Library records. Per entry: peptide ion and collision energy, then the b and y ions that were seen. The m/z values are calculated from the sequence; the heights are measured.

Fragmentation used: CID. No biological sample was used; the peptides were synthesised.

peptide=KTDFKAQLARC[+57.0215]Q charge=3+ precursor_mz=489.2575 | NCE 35
147.0764 : 6 y1
173.0921 : 1 b3++
230.1499 : 2 b2
232.1077 : 1 y3++
307.1071 : 2 y2
324.1683 : 1 y5++
345.1768 : 3 b3
346.1923 : 1 b6++
388.1976 : 1 y6++
410.2216 : 1 b7++
423.7162 : 2 y7++
463.2082 : 10 y3
466.7636 : 22 b8++
492.2453 : 1 b4
502.2822 : 2 b9++
534.2453 : 8 y4
561.2979 : 25 y9++
580.3328 : 1 b10++
618.8113 : 26 y10++
647.3293 : 9 y5
660.3481 : 20 b11++
669.3351 : 100 y11++
691.3774 : 1 b6
775.3879 : 3 y6
819.4359 : 1 b7
846.4250 : 3 y7
974.5200 : 1 y8

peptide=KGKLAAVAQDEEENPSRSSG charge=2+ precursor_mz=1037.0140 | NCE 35
314.2187 : 4 b3
406.2045 : 3 y4
427.3027 : 4 b4
493.2365 : 2 y5
498.3398 : 10 b5
546.2336 : 1 y10++
556.3090 : 1 b11++
569.3770 : 14 b6
590.2892 : 35 y6
603.7471 : 1 y11++
667.7764 : 1 y12++
668.4454 : 37 b7
685.3515 : 1 b13++
703.2949 : 1 y13++
704.3322 : 37 y7
739.4825 : 19 b8
742.3730 : 1 b14++
752.8292 : 1 y14++
788.3477 : 1 y15++
790.8994 : 1 b15++
833.3748 : 23 y8
834.4154 : 8 b16++
867.5411 : 13 b9
880.4083 : 1 y17++
912.4659 : 30 b17++
944.4557 : 27 y18++
955.9819 : 8 b18++
962.4174 : 26 y9
972.9665 : 48 y19++
982.5680 : 43 b10
999.4980 : 19 b19++
1091.4600 : 64 y10
1111.6106 : 10 b11
1206.4869 : 30 y11
1240.6532 : 13 b12
1334.5455 : 25 y12
1369.6958 : 22 b13
1405.5826 : 100 y13
1483.7388 : 24 b14
1504.6510 : 38 y14
1575.6881 : 32 y15
1580.7915 : 1 b15
1646.7252 : 30 y16
1667.8235 : 1 b16
1759.8093 : 14 y17
1823.9246 : 1 b17
1887.9043 : 1 y18
1944.9258 : 1 y19

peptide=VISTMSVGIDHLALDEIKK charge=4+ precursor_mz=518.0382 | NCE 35
147.1128 : 1 y1
173.1163 : 1 y4+++
194.6496 : 1 y3++
211.4586 : 1 y5+++
213.1598 : 38 b2
249.1533 : 1 y6+++
259.1708 : 2 y4++
275.2078 : 1 y2
300.1918 : 4 b3
310.5271 : 1 y8+++
316.6843 : 1 y5++
356.2133 : 1 y9+++
373.2263 : 2 y6++
388.2918 : 2 y3
394.5557 : 1 y10+++
401.2395 : 1 b4
408.7449 : 1 y7++
432.2504 : 2 y11+++
451.2575 : 12 y12+++
465.2870 : 2 y8++
484.2803 : 7 y13+++
532.2800 : 1 b5
533.8164 : 3 y9++
556.9711 : 24 y15+++
570.7896 : 1 b11++
590.6537 : 13 y16+++
591.3299 : 13 y10++
627.3315 : 1 b12++
632.3614 : 2 y5
641.6801 : 1 b18+++
647.8719 : 9 y11++
657.3591 : 29 y18+++
662.8501 : 1 b13++
676.3826 : 100 y12++
718.3804 : 1 b7
719.3922 : 2 b14++
725.9169 : 18 y13++
745.4454 : 1 y6
769.4329 : 45 y14++
775.4019 : 1 b8
776.9056 : 1 b15++
816.4825 : 1 y7
834.9531 : 54 y15++
885.4769 : 2 y16++
888.4859 : 1 b9
897.9689 : 1 b17++
928.9930 : 1 y17++
929.5666 : 1 y8
1003.5129 : 1 b10
1066.6255 : 1 y9
1140.5718 : 1 b11
1324.6930 : 1 b13

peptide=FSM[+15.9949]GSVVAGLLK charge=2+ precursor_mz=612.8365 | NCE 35
235.1077 : 7 b2
260.1969 : 13 y2
350.2418 : 1 y7++
373.2809 : 6 y3
382.1431 : 11 b3
422.2686 : 1 y9++
430.3024 : 29 y4
439.1646 : 7 b4
495.7863 : 74 y10++
501.3395 : 41 y5
526.1966 : 7 b5
539.3022 : 40 y11++
600.4079 : 51 y6
625.2650 : 4 b6
699.4763 : 40 y7
724.3334 : 8 b7
786.5084 : 23 y8
795.3705 : 7 b8
843.5298 : 100 y9
852.3920 : 2 b9
965.4761 : 12 b10
990.5652 : 28 y10
1077.5973 : 4 y11
1078.5602 : 10 b11

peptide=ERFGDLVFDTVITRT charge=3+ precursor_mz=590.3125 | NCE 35
189.1108 : 1 y3++
217.1133 : 1 b3++
276.1666 : 5 y2
286.1510 : 1 b2
295.1870 : 1 y5++
303.1375 : 1 b5++
345.7109 : 2 y6++
377.2143 : 7 y3
403.2243 : 3 y7++
409.2138 : 7 b7++
433.2194 : 1 b3
476.7585 : 4 y8++
482.7480 : 5 b8++
490.2408 : 38 b4
490.2984 : 38 y4
526.2928 : 3 y9++
540.2615 : 8 b9++
589.3668 : 1 y5
590.7853 : 1 b10++
605.2678 : 1 b5
640.3195 : 52 b11++
640.3483 : 52 y11++
690.4145 : 3 y6
696.8615 : 14 b12++
718.3519 : 4 b6
742.3932 : 1 y13++
747.3854 : 22 b13++
805.4414 : 2 y7
817.4203 : 12 b7
820.4437 : 1 y14++
825.4359 : 100 b14++
952.5098 : 2 y8
964.4887 : 2 b8
1051.5782 : 1 y9
1079.5156 : 1 b9
1164.6624 : 1 y10
1180.5634 : 1 b10
1279.6317 : 1 b11
1279.6892 : 1 y11
1336.7107 : 1 y12

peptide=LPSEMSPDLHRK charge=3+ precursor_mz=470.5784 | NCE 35
147.1128 : 1 y1
152.1106 : 1 y2++
211.1441 : 14 b2
220.6400 : 3 y3++
277.1821 : 33 y4++
298.1761 : 1 b3
303.2139 : 2 y2
334.6956 : 1 y5++
383.2219 : 8 y6++
426.7379 : 27 y7++
427.2187 : 27 b4
440.2728 : 5 y3
492.2582 : 18 y8++
553.3569 : 3 y4
554.2606 : 2 b10++
556.7795 : 11 y9++
558.2592 : 2 b5
600.2955 : 82 y10++
632.3112 : 2 b11++
645.2913 : 2 b6
648.8219 : 100 y11++
668.3839 : 1 y5
742.3440 : 1 b7
765.4366 : 2 y6
852.4686 : 1 y7
857.3710 : 11 b8
970.4550 : 1 b9
983.5091 : 1 y8
1107.5139 : 1 b10

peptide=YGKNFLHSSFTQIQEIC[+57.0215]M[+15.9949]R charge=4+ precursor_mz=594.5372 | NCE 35
175.0972 : 3 b3++
175.1190 : 3 y1
221.0921 : 2 b2
232.1186 : 1 b4++
287.4853 : 1 b7+++
298.1382 : 8 y4++
316.4960 : 2 b8+++
322.1544 : 9 y2
345.5067 : 2 b9+++
349.1870 : 2 b3
362.6595 : 4 y5++
394.5294 : 3 b10+++
426.6888 : 22 y6++
428.2120 : 6 b11+++
463.2299 : 7 b4
474.2403 : 5 b8++
482.1850 : 37 y3
483.2308 : 31 y7++
508.5929 : 50 b13+++
517.7563 : 12 b9++
547.2601 : 9 y8++
551.2791 : 52 b14+++
551.5888 : 52 y13+++
589.2835 : 5 y14+++
595.2690 : 1 y4
597.7839 : 2 y9++
610.2984 : 6 b5
631.9880 : 21 b16+++
638.3063 : 6 y15+++
641.8144 : 15 b11++
676.3206 : 7 y16+++
685.3315 : 6 b17+++
705.8437 : 100 b12++
714.8342 : 7 y11++
719.0190 : 9 y17+++
723.3824 : 6 b6
724.3116 : 45 y5
758.3502 : 11 y12++
762.3857 : 74 b13++
826.4150 : 27 b14++
826.8796 : 27 y13++
852.3702 : 30 y6
860.4413 : 3 b7
883.4216 : 3 y14++
956.9559 : 2 y15++
965.4543 : 4 y7
1027.4937 : 1 b17++
1034.5054 : 1 b9
1093.5128 : 1 y8
1101.0114 : 1 b18++
1106.5355 : 1 y18++
1181.5739 : 1 b10
1341.6290 : 1 y10

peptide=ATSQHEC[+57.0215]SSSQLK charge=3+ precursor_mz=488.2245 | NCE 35
147.1128 : 1 y1
173.0921 : 6 b2
260.1241 : 1 b3
260.1969 : 1 y2
263.1244 : 1 b5++
281.6634 : 1 y5++
325.1794 : 1 y6++
327.6457 : 1 b6++
388.1827 : 1 b4
388.2554 : 1 y3
405.1947 : 1 y7++
407.6610 : 2 b7++
451.1771 : 1 b8++
475.2875 : 3 y4
494.6931 : 1 b9++
525.2416 : 1 b5
538.2091 : 4 b10++
538.2455 : 4 y9++
562.3195 : 3 y5
602.2384 : 3 b11++
602.2748 : 3 y10++
645.7908 : 100 y11++
649.3515 : 4 y6
654.2842 : 1 b6
658.7804 : 1 b12++
696.3146 : 9 y12++
809.3822 : 1 y7
814.3148 : 1 b7
901.3469 : 1 b8
938.4247 : 1 y8
1075.4109 : 1 b10
1075.4836 : 1 y9

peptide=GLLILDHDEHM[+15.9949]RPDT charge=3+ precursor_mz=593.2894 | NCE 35
171.1128 : 1 b2
235.0925 : 1 y2
284.1969 : 16 b3
318.1445 : 1 y5++
332.1452 : 2 y3
381.7291 : 1 b7++
386.6740 : 3 y6++
397.2809 : 6 b4
439.2425 : 1 b8++
451.1953 : 8 y7++
488.2463 : 3 y4
508.7087 : 3 y8++
510.3650 : 3 b5
572.2933 : 50 b10++
577.2382 : 18 y9++
625.3920 : 2 b6
634.7516 : 20 y10++
635.2817 : 18 y5
645.8110 : 1 b11++
691.2937 : 61 y11++
723.8616 : 3 b12++
747.8357 : 100 y12++
762.4509 : 2 b7
772.3406 : 13 y6
772.3879 : 13 b13++
804.3777 : 85 y13++
829.9014 : 2 b14++
877.4778 : 13 b8
901.3832 : 2 y7
1006.5204 : 1 b9
1016.4102 : 1 y8
1143.5793 : 1 b10
1153.4691 : 1 y9
1268.4961 : 1 y10
1381.5801 : 1 y11

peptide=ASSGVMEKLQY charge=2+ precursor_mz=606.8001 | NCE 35
182.0812 : 8 y1
246.1084 : 2 b3
303.1299 : 4 b4
310.1397 : 15 y2
395.6918 : 2 b8++
402.1983 : 26 b5
406.2046 : 2 y6++
423.2238 : 6 y3
452.2339 : 10 b9++
455.7388 : 1 y7++
484.2495 : 3 y8++
516.2631 : 100 b10++
527.7655 : 23 y9++
533.2388 : 15 b6
551.3188 : 22 y4
571.2816 : 4 y10++
662.2814 : 14 b7
680.3614 : 27 y5
790.3763 : 13 b8
811.4019 : 84 y6
903.4604 : 53 b9
910.4703 : 6 y7
967.4918 : 7 y8
1031.5190 : 40 b10
1054.5238 : 3 y9

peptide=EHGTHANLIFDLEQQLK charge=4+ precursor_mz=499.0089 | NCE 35
147.1128 : 3 y1
162.5688 : 1 b3++
194.6314 : 1 y3++
213.0926 : 1 b4++
249.7771 : 2 b7+++
258.6606 : 6 y4++
260.1969 : 7 y2
267.1088 : 1 b2
281.6221 : 1 b5++
287.4718 : 1 b8+++
317.1406 : 1 b6++
323.1819 : 12 y5++
325.1665 : 1 b9+++
374.1621 : 3 b7++
374.1893 : 3 b10+++
379.7240 : 22 y6++
388.2554 : 9 y3
412.5316 : 7 b11+++
425.1779 : 1 b4
430.7041 : 9 b8++
437.2375 : 8 y7++
450.2263 : 34 b12+++
493.2405 : 1 b13+++
510.7717 : 5 y8++
516.3140 : 61 y4
523.6192 : 1 y13+++
535.9267 : 6 b14+++
557.3018 : 1 y14+++
560.7803 : 9 b10++
567.3137 : 1 y9++
576.3090 : 1 y15+++
618.2938 : 100 b11++
621.9952 : 1 y16+++
633.2739 : 1 b6
645.3566 : 45 y5
674.8359 : 73 b12++
716.3958 : 1 y12++
739.3572 : 12 b13++
747.3169 : 1 b7
758.4407 : 5 y6
803.3864 : 1 b14++
835.4490 : 1 y14++
860.4009 : 1 b8
867.4157 : 11 b15++
873.4677 : 3 y7
932.4892 : 1 y16++
973.4850 : 1 b9
1020.5360 : 1 y8
1120.5535 : 1 b10
1235.5803 : 1 b11

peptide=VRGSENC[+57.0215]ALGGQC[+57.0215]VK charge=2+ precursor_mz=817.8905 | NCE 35
246.1812 : 3 y2
256.1768 : 3 b2
313.1983 : 1 b3
381.2024 : 1 y7++
400.2303 : 4 b4
402.1769 : 1 b7++
406.2119 : 15 y3
437.6954 : 1 b8++
494.2375 : 2 b9++
522.7482 : 2 b10++
529.2729 : 15 b5
534.2704 : 4 y4
551.2589 : 2 b11++
553.7577 : 1 y10++
591.2919 : 12 y5
615.2882 : 10 b12++
618.2790 : 1 y11++
643.3158 : 12 b6
648.3134 : 58 y6
661.7950 : 1 y12++
690.3057 : 4 y13++
695.3035 : 16 b13++
744.8378 : 7 b14++
761.3975 : 25 y7
768.3563 : 7 y14++
803.3464 : 16 b7
832.4346 : 12 y8
874.3836 : 33 b8
987.4677 : 100 b9
992.4652 : 10 y9
1044.4891 : 33 b10
1101.5106 : 23 b11
1106.5082 : 22 y10
1229.5691 : 36 b12
1235.5507 : 3 y11
1322.5828 : 1 y12
1379.6042 : 17 y13
1389.5999 : 15 b13
1488.6682 : 27 b14